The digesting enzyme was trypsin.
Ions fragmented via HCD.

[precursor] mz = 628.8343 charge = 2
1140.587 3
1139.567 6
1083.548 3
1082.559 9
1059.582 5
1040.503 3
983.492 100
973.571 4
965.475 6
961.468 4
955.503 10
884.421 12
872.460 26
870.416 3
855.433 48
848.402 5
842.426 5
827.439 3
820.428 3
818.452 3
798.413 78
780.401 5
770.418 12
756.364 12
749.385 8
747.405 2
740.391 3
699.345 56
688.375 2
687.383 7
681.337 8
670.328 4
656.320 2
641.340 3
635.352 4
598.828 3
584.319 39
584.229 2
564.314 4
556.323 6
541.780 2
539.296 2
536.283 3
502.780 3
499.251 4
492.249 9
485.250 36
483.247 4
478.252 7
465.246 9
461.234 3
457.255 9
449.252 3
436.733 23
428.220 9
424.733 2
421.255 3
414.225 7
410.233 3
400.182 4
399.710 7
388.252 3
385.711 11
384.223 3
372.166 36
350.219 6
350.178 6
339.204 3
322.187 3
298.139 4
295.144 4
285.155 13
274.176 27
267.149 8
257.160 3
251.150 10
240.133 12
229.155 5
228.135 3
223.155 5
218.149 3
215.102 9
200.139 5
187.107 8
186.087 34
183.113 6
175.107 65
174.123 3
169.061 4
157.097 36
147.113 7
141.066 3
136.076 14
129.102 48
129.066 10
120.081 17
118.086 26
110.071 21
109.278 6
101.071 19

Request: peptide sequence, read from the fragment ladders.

The uncharged mass of the precursor at m/z 628.8343 (2+) is 1255.654 Da.

y ladder, starting at 19.018 for water plus a proton, read from the C-terminus:
y1 118.086: +99.068 = V
y2 175.107: +57.021 = G
y3 274.176: +99.069 = V
Final y -> MH+: 982.49 = residues not identified by this step

b ladder, starting at 1.007 for a proton, read from the N-terminus:
b? 372.166: +371.159 = residues not identified by this step
b? 485.250: +113.084 = L/I
b? 584.319: +99.069 = V
b? 699.345: +115.026 = D
b? 798.413: +99.068 = V
b? 855.433: +57.020 = G
b? 983.492: +128.059 = Q
b? 1082.559: +99.067 = V
Gap between the last b ion and the whole peptide (MH+, less water): 156.09 = a gap that could be R, or G + V

Sequence with mass gaps: [371.159 Da]LVDVGQVGV. Any L could be I.

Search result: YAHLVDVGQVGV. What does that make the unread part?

371.159 Da is YAH, whose residues add up to 371.159.
Peptide mass: 1255.656 Da (calculated).

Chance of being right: 99%
Matched peaks:
118.09 → y1 +V
175.11 → y2 +G
274.18 → y3 +V
372.17 → b3 +YAH
485.25 → b4 +L
584.32 → b5 +V
699.35 → b6 +D
350.18 → b6++
798.41 → b7 +V
399.71 → b7++
855.43 → b8 +G
428.22 → b8++
983.49 → b9 +Q
492.25 → b9++
1082.56 → b10 +V
541.78 → b10++
157.10 → y2-H2O
384.22 → y4-H2O
656.32 → y7-NH3
502.78 → y10-H2O++
681.34 → b6-H2O
780.40 → b7-H2O
965.48 → b9-H2O
483.25 → b9-H2O++
457.26 → a4
556.32 → a5
770.42 → a7
827.44 → a8
955.50 → a9
186.09 → internal-GQ
187.11 → internal-VD-CO
200.14 → internal-QV-CO
215.10 → internal-VD
223.16 → internal-HL-CO
228.14 → internal-QV
251.15 → internal-HL
285.16 → internal-VGQ
322.19 → internal-AHL
350.22 → internal-HLV
400.18 → internal-DVGQ
421.26 → internal-AHLV
465.25 → internal-HLVD
101.07 → imm Q
110.07 → imm H
136.08 → imm Y